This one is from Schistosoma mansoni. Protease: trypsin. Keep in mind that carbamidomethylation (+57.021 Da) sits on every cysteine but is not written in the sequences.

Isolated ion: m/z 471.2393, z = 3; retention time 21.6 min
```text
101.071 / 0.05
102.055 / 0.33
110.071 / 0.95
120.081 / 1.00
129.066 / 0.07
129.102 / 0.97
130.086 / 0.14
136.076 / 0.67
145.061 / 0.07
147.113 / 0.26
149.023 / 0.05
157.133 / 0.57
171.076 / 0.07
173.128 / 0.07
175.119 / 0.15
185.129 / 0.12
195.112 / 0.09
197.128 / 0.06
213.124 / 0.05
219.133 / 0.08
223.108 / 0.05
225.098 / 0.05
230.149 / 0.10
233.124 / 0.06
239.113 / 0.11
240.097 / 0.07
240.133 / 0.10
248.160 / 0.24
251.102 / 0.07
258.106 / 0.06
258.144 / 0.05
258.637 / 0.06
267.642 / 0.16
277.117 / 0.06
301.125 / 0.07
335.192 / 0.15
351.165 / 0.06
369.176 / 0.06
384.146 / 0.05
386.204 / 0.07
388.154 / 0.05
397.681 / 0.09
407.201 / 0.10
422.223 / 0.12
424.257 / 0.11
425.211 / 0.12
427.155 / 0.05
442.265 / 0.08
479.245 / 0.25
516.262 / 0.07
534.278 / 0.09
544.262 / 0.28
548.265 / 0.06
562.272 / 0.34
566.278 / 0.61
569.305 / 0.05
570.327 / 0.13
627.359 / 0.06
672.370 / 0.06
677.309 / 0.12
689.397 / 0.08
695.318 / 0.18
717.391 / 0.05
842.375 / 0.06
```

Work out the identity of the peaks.
147.113 -> y1 +K | 248.160 -> y2 +T | 335.192 -> y3 +S | 422.223 -> y4 +S | 479.245 -> y5 +G | 566.278 -> y6 +S | 695.318 -> y7 +E | 185.129 -> b2 +AL | 442.265 -> b4 +KE | 570.327 -> b5 +Q | 717.391 -> b6 +F | 129.102 -> y1-18 | 130.086 -> y1-17 | 230.149 -> y2-18 | 548.265 -> y6-18 | 677.309 -> y7-18 | 424.257 -> b4-18 | 213.124 -> b4-17^2+ | 157.133 -> a2 | 689.397 -> a6 | 145.061 -> internal SG | 240.097 -> internal EQ-18 | 240.133 -> internal KE-18 | 258.106 -> internal EQ | 258.144 -> internal KE | 277.117 -> internal FE | 386.204 -> internal KEQ | 101.071 -> imm. Q | 102.055 -> imm. E | 120.081 -> imm. F

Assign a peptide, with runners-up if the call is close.
ALKEQFESGSSTK
Conf.: secure, 99%
Alternatives: -

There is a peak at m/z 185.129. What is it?
m/z 185.129, ion b2, the first 2 residues (AL), charge 1+.

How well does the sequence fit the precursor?
Compared with the calculated m/z (471.2403), the error amounts to -2.1 ppm.

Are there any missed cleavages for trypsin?
Cleavage was missed after K3, for a total of 1.